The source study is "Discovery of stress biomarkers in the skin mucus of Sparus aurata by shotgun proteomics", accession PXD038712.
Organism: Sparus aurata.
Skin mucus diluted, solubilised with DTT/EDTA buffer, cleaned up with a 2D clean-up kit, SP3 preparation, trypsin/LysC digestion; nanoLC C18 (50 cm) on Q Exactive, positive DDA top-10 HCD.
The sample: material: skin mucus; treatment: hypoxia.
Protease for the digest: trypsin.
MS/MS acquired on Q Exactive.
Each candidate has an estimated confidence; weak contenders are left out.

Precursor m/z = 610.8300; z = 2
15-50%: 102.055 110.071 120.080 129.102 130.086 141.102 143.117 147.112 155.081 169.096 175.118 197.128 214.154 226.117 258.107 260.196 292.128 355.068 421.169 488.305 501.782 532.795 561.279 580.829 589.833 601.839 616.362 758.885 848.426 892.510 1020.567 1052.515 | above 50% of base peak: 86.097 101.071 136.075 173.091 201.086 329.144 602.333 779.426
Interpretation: AEQIYQEVLK
Assignment confidence: firm, 99%
Alternatives: none
Theoretical neutral mass: 1219.6449 Da | Mass error: +0.5 ppm | Explained intensity: 62% | Backbone bonds with an ion: 7 of 9 | From protein: Interferon-induced protein with tetratricopeptide repeats 1-like (LOC115590993, A0A671URK2)
Interpreted peaks:
147.11,y1
260.20,y2
488.31,y4
616.36,y5
779.43,y6
892.51,y7
1020.57,y8
201.09,b2
329.14,b3
129.10,y1-H2O
130.09,y1-NH3
501.78,y8-H2O++
173.09,a2
258.11,internal EQ
292.13,internal YQ
421.17,internal YQE
86.10,L/I immonium
101.07,Q immonium
102.06,E immonium
136.08,Y immonium